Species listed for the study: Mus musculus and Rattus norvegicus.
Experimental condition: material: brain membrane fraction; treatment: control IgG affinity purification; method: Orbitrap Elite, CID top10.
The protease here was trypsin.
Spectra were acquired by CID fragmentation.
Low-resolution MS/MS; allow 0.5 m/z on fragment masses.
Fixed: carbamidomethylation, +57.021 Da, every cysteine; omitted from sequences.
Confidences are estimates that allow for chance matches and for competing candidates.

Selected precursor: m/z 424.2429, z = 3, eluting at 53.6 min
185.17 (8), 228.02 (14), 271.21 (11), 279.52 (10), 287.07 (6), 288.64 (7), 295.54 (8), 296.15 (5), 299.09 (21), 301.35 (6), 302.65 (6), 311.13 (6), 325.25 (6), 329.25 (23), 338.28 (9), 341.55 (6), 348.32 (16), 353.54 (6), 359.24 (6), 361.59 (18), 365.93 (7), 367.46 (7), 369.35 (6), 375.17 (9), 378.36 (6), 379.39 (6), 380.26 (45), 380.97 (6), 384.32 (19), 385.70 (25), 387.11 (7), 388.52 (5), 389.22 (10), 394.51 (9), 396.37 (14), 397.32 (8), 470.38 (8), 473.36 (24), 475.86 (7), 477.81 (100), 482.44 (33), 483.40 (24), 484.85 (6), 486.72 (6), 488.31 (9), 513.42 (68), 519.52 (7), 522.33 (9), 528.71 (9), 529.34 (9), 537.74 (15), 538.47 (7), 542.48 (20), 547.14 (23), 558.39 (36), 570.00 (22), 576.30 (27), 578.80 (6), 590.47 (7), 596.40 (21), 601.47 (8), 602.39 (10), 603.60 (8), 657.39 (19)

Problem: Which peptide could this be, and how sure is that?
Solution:
  GGLALALVGTQDR (0.99)

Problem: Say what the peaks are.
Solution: 576.30 y_5; 338.28 y_6²⁺ +V; 522.33 y_10²⁺; 228.02 b_3 +GGL; 596.40 b_7; 348.32 b_8²⁺ +V; 477.81 y_9-H2O²⁺; 513.42 y_10-H2O²⁺; 482.44 b_11-H2O²⁺; 299.09 b_4 or b_7²⁺